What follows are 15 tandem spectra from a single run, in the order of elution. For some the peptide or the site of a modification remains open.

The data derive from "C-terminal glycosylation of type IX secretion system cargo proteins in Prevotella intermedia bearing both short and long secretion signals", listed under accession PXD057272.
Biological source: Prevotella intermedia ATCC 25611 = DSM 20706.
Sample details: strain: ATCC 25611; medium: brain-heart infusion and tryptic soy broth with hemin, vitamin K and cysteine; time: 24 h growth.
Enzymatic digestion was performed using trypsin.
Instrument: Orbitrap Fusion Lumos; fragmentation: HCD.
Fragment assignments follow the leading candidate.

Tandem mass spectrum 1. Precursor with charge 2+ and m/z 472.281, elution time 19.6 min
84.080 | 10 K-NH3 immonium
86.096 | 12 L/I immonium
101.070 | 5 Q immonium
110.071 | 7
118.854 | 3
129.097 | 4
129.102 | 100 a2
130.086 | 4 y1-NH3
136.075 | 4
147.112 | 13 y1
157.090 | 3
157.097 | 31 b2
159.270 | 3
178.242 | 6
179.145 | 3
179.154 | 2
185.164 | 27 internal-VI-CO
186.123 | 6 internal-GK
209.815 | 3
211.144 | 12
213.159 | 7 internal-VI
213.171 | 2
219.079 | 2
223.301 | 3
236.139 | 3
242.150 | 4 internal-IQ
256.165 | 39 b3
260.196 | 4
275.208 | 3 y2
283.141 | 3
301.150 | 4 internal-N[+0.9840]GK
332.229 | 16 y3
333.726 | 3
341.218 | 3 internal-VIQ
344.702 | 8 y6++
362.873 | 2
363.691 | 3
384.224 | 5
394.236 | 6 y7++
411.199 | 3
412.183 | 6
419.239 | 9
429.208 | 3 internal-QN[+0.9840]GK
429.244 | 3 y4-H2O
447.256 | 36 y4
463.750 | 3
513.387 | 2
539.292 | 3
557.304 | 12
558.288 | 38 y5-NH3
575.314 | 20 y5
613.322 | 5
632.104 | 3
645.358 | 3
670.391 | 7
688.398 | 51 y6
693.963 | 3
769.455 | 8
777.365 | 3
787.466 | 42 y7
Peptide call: GVVIQN[+0.9840]GKK, probability 0.99
PTMs: deamidation on N6; Observed mass: 942.547 Da

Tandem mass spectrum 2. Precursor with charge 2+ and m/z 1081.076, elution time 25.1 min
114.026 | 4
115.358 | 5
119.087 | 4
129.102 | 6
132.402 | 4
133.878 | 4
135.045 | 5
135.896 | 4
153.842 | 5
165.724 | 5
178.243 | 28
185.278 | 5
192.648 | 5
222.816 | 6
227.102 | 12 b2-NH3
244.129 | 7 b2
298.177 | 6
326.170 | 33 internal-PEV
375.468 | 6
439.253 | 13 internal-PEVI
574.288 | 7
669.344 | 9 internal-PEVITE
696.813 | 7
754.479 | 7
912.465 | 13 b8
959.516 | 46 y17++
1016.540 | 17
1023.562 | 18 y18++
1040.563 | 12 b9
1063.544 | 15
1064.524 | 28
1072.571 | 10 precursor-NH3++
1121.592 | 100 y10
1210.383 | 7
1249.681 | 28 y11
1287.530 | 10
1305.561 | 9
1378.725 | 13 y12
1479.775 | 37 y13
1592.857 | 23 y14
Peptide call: DKPEVITEKPAGTETVYKR, probability 0.90
PTMs: none; Observed mass: 2160.137 Da

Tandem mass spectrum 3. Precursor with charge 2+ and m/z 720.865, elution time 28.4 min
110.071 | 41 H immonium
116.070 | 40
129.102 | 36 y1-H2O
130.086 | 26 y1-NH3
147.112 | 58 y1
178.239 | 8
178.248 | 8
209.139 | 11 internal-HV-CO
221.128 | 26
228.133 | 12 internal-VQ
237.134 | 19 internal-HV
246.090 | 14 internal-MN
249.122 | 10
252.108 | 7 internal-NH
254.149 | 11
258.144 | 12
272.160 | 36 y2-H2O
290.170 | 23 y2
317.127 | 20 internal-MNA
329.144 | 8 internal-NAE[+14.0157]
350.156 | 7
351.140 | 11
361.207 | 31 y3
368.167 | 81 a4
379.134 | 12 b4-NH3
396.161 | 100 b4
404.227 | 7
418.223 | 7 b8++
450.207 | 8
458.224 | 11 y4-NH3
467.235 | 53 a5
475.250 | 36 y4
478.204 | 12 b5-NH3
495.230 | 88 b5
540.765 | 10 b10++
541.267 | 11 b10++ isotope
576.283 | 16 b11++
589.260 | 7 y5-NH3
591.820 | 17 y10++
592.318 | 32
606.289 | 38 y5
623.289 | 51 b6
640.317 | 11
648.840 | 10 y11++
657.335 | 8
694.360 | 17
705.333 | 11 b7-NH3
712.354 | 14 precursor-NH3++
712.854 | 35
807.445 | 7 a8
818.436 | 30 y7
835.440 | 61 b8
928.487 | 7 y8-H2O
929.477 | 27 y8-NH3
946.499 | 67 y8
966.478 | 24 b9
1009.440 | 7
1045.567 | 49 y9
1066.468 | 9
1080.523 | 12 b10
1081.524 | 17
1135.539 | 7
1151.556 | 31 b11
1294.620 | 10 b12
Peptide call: SGNHVQVIMNAE[+14.0157]K, probability 0.90
PTMs: methylation on E12; Observed mass: 1439.715 Da

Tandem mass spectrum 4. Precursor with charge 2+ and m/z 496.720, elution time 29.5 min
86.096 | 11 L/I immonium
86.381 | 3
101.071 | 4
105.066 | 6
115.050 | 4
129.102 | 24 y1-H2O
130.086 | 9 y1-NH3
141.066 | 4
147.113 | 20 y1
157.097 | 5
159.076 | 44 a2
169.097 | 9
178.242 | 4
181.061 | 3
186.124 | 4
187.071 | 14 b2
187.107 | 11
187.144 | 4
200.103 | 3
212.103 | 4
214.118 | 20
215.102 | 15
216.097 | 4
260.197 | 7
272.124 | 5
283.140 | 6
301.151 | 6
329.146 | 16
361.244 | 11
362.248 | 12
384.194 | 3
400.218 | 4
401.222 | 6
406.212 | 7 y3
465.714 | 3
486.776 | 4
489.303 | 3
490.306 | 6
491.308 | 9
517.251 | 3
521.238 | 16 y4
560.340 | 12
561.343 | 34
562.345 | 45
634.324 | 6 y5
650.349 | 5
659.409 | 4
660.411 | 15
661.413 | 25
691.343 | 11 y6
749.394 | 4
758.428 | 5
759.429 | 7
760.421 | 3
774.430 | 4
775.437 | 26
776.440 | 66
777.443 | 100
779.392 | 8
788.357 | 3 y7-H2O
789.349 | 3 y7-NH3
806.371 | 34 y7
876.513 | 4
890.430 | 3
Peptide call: DAN[+0.9840]GLDC[+57.0215]VK, probability 0.99
PTMs: deamidation on N3 and carbamidomethylation on C7; Observed mass: 991.425 Da

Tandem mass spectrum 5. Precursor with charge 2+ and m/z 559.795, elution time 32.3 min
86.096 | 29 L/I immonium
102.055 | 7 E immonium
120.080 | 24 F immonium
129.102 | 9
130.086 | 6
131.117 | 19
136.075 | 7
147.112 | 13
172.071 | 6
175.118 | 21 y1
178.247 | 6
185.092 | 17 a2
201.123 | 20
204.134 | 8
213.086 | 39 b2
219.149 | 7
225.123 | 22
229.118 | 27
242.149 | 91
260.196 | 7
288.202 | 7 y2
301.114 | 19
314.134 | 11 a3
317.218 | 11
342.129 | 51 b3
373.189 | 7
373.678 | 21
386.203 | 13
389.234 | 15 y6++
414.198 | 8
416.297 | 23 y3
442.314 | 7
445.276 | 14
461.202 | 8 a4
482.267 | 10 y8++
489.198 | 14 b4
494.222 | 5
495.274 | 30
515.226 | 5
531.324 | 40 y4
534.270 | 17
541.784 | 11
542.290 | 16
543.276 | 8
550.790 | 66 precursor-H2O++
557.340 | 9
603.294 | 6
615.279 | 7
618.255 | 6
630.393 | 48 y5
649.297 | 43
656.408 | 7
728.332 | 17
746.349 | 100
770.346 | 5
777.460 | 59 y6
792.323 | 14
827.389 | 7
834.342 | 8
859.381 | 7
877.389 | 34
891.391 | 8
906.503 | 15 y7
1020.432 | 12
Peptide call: [+26.0157]-EGEFVDKIR, probability 0.90
PTMs: an acetaldehyde adduct on the N-terminus; Taxon: Prevotella intermedia; Observed mass: 1117.575 Da

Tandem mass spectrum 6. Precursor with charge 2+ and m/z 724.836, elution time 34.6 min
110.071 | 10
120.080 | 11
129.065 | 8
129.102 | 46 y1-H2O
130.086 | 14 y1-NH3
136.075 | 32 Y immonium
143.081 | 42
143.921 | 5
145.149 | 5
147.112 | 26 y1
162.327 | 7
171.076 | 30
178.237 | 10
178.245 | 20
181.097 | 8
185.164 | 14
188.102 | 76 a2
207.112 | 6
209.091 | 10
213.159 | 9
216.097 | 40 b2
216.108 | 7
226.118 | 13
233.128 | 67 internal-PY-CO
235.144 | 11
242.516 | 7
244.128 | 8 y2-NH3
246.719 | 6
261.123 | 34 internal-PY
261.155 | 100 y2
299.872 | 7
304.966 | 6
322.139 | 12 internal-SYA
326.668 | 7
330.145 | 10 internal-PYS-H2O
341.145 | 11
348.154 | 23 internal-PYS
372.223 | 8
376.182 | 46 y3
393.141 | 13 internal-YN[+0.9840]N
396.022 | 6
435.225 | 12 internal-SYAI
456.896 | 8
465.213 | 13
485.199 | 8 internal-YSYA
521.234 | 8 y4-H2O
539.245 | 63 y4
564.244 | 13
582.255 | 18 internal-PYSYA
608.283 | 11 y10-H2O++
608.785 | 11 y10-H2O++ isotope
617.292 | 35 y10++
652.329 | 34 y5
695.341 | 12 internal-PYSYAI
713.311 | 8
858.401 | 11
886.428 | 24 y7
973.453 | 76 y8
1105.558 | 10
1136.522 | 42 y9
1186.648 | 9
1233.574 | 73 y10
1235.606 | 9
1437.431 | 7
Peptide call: NTPYSYAIYN[+0.9840]NK, probability 0.98
PTMs: deamidation on N10; Observed mass: 1447.657 Da

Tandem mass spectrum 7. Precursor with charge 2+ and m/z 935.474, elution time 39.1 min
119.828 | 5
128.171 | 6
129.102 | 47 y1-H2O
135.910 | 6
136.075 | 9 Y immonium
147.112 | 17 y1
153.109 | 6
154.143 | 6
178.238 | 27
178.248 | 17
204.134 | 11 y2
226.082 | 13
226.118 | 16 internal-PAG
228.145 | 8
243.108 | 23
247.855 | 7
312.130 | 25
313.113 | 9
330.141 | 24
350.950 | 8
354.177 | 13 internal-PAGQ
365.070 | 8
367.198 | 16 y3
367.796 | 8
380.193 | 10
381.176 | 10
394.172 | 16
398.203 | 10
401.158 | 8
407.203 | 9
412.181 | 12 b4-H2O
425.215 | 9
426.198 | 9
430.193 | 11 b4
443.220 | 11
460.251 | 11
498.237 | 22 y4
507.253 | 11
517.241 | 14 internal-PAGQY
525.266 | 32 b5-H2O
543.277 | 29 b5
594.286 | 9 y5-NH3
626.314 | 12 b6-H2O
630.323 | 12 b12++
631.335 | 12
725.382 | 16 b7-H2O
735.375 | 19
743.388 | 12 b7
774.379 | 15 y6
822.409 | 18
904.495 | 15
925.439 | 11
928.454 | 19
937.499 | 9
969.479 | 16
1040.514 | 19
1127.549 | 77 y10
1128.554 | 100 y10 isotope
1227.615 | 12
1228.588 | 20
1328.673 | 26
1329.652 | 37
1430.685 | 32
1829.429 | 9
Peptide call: EGN[+0.9840]KITVPAGQYIMYGK, probability 0.95
PTMs: deamidation on N3; Observed mass: 1868.933 Da

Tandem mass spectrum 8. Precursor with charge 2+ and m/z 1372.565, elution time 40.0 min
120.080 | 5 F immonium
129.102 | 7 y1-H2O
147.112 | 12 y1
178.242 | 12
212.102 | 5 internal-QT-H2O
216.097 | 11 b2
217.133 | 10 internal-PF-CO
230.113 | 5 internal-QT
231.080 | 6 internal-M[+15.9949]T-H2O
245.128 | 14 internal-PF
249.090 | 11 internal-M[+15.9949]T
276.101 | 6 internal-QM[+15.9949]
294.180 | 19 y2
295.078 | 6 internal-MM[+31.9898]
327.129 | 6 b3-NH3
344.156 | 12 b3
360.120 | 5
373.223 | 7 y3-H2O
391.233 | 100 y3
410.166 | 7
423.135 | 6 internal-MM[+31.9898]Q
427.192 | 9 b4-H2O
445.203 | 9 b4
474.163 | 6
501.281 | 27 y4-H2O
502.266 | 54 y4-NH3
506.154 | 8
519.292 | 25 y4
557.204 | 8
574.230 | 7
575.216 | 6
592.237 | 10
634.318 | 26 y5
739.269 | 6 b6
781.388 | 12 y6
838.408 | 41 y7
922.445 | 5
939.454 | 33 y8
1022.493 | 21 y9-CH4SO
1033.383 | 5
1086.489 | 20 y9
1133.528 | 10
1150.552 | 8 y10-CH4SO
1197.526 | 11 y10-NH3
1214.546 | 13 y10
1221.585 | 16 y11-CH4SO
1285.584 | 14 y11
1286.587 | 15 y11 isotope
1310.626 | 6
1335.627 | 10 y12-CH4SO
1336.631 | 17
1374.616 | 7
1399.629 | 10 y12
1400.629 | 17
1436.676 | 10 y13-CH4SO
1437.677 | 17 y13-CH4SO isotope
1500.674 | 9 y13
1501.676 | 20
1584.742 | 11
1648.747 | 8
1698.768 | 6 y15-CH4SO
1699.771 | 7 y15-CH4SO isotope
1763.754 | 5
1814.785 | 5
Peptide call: TNQTMM[+31.9898]QDDFTNAQM[+15.9949]TGFDQPFK, probability 0.60; alternatively TNQTM[+31.9898]MQDDFTNAQM[+15.9949]TGFDQPFK, probability 0.25
Observed mass: 2743.115 Da

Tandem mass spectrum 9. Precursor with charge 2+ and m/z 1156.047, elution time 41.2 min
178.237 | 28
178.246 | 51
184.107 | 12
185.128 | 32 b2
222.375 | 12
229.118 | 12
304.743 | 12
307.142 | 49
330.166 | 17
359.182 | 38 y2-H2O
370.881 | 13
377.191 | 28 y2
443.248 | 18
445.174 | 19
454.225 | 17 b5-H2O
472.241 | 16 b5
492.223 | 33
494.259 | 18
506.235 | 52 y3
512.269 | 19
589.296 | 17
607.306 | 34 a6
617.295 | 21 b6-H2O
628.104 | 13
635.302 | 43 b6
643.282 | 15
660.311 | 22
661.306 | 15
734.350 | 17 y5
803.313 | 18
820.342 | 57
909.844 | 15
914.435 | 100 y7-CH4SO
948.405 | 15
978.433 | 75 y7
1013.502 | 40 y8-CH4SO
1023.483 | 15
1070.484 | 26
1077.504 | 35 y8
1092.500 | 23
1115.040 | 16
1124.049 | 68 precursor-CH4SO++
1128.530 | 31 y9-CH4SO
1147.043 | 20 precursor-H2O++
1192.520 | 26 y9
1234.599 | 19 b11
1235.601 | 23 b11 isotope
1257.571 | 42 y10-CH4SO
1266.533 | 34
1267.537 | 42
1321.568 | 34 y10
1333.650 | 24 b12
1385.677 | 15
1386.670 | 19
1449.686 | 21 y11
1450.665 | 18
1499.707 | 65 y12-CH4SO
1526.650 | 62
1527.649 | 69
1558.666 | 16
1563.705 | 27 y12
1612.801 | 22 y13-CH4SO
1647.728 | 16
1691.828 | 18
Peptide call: ALETGYINKEDVPM[+15.9949]LDEW[+15.9949]R, probability 0.70
Observed mass: 2310.079 Da

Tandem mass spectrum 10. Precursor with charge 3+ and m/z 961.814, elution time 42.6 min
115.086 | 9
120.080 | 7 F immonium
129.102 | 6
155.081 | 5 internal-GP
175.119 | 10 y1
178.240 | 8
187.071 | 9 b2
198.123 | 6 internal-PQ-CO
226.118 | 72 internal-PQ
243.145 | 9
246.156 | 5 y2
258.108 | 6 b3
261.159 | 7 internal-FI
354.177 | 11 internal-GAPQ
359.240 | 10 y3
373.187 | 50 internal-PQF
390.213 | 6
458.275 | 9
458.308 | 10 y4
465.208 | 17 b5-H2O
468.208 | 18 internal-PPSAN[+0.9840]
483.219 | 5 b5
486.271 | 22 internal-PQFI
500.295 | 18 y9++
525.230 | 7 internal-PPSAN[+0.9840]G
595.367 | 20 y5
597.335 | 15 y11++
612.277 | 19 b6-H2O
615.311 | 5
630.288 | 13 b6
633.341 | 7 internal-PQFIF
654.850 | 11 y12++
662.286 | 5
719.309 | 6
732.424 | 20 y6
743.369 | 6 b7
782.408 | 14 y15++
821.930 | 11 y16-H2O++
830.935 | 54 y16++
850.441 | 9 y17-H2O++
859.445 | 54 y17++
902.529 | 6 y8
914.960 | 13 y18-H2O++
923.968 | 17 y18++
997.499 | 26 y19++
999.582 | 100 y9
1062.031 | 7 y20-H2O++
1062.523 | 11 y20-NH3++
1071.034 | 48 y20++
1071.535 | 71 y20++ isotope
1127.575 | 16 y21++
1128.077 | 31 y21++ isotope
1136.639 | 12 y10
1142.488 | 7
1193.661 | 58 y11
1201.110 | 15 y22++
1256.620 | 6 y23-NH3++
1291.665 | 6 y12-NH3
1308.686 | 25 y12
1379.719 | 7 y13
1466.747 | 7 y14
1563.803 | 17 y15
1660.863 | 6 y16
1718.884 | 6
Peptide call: EGAPQFIFFEGPPSAN[+0.9840]GHPGIHHVLAR, probability 0.99
PTMs: deamidation on N16; Taxon: Prevotella intermedia; Observed mass: 2882.420 Da

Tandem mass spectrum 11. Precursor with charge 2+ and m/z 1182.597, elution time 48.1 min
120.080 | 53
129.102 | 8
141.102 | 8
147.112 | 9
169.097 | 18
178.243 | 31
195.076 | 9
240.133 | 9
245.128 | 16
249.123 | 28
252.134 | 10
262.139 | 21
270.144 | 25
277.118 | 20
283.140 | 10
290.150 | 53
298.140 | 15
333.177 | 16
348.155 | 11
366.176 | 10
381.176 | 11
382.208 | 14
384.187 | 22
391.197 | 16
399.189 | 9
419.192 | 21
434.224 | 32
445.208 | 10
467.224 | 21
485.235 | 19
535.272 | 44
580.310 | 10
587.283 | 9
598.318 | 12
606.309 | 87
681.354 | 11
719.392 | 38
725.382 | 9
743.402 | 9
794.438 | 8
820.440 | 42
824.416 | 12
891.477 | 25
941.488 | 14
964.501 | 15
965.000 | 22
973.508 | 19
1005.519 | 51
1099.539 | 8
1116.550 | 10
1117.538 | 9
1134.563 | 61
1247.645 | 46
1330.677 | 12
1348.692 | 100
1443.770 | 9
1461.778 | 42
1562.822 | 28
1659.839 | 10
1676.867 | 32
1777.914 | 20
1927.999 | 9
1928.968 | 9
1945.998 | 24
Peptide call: unassigned
Observed mass: 2363.179 Da

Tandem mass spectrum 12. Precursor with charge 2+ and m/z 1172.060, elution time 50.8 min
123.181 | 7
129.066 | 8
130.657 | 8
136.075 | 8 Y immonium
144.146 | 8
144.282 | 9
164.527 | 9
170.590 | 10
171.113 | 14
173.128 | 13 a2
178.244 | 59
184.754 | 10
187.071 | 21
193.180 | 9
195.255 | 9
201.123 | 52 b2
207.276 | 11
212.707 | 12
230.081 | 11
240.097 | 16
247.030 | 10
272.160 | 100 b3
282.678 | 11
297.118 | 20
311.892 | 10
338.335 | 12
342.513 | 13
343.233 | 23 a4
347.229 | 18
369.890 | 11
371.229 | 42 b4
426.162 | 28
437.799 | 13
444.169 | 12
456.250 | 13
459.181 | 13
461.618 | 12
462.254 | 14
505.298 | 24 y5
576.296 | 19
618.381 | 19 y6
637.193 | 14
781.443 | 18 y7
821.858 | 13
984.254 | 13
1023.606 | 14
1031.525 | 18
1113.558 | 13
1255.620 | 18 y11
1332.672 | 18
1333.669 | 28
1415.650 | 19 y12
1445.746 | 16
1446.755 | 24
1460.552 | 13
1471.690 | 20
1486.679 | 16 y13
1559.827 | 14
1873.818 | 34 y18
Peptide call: TVAVVGGGDTAC[+57.0215]E[+14.0157]EAMYLSSLAK, probability 0.20; alternatively TVAVVGGGDTAC[+57.0215]EE[+14.0157]AMYLSSLAK, probability 0.20
Observed mass: 2342.105 Da

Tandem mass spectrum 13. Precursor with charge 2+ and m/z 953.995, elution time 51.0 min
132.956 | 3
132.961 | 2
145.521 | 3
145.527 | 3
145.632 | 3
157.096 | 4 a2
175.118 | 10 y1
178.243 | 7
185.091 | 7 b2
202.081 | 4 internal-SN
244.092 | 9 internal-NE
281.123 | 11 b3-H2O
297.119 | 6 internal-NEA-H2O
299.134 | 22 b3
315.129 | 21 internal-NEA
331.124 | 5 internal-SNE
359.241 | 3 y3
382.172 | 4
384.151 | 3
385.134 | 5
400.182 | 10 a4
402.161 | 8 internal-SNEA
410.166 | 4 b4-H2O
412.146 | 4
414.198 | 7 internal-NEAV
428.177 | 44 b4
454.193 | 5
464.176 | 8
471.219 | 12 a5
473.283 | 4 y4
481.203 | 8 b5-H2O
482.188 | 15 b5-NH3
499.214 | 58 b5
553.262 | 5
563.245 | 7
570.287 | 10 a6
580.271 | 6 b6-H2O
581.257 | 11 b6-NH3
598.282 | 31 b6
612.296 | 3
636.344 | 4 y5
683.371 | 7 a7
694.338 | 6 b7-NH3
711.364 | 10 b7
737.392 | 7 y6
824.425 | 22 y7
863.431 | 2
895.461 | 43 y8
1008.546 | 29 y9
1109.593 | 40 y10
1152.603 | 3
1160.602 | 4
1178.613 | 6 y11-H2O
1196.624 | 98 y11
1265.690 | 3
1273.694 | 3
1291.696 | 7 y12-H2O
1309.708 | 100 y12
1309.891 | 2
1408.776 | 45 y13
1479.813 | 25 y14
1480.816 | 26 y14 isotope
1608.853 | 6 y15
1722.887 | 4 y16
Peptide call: PSNEAVLSTLASTYNALR, probability 0.98
PTMs: none; Observed mass: 1905.975 Da

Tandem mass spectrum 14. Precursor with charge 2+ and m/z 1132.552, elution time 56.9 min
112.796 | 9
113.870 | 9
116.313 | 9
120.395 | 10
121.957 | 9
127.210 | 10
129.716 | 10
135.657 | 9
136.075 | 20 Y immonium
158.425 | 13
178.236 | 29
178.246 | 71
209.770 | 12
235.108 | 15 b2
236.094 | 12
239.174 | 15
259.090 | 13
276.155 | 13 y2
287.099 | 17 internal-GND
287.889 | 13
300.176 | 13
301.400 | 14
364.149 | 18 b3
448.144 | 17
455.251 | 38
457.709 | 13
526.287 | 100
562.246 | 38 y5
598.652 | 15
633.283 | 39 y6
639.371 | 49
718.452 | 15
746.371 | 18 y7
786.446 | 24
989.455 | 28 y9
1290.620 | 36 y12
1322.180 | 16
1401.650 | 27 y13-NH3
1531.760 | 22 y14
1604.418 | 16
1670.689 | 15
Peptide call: YAEAANLLQSTLDQLAGNDEK, probability 0.90
PTMs: none; Observed mass: 2263.089 Da

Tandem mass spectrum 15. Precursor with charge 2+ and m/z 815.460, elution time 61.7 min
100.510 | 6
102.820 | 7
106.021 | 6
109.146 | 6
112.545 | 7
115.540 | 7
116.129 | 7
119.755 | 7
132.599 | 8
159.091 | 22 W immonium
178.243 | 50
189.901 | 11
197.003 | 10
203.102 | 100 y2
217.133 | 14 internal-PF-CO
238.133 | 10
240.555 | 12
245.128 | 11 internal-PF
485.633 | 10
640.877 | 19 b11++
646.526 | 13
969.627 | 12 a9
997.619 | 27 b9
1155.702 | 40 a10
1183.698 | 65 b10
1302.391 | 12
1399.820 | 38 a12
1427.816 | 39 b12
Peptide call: VGLFRPITLWPFPS, probability 0.85
PTMs: none; Observed mass: 1628.905 Da